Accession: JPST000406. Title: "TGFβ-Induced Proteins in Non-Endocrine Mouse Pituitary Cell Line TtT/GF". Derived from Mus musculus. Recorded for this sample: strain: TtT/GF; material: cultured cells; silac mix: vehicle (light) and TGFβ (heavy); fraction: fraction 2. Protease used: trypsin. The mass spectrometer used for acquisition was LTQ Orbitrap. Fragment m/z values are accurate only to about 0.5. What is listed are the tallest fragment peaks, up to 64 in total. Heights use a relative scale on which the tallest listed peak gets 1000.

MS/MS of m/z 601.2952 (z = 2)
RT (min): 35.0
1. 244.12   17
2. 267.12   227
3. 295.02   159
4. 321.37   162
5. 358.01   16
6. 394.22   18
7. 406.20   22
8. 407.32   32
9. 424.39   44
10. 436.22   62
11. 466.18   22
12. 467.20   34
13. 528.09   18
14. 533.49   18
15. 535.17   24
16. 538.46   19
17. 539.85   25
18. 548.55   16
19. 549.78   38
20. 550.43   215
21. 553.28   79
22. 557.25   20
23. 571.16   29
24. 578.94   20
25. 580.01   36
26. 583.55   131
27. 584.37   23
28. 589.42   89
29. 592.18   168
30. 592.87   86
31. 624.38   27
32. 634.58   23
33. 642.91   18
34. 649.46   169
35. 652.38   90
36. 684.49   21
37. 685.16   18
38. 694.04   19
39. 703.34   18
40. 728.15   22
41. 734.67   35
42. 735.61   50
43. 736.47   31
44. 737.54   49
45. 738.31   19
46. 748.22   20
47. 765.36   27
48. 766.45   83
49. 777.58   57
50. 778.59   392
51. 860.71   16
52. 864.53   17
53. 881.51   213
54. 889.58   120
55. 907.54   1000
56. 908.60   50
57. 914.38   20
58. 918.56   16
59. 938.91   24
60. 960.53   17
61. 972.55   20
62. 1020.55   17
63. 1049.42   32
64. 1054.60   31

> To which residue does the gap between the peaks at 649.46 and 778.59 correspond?
Taking the difference yields 129.13, in agreement with glutamate (E), residue mass 129.04.

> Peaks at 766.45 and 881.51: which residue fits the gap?
Taking the difference yields 115.06, in agreement with aspartate (D), residue mass 115.03.

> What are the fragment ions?
321.37 is y3, 406.20 is b3-H2O, 424.39 is b3, 436.22 is y4, 550.43 is y5, 553.28 is b4, 592.18 is parent-H2O(2+), 624.38 is a5, 649.46 is y6, 652.38 is b5, 766.45 is b6, 778.59 is y7, 881.51 is b7, 889.58 is y8-H2O, 907.54 is y8, 908.60 is y8 13C, 1049.42 is b9, 1054.60 is y9

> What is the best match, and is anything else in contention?
FFEEVNDPAK[Label:13C(6)]
Assignment confidence: very strong, 99%

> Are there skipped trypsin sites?
No missed sites.

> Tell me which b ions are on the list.
b3, b4, b5, b6, b7 and b9.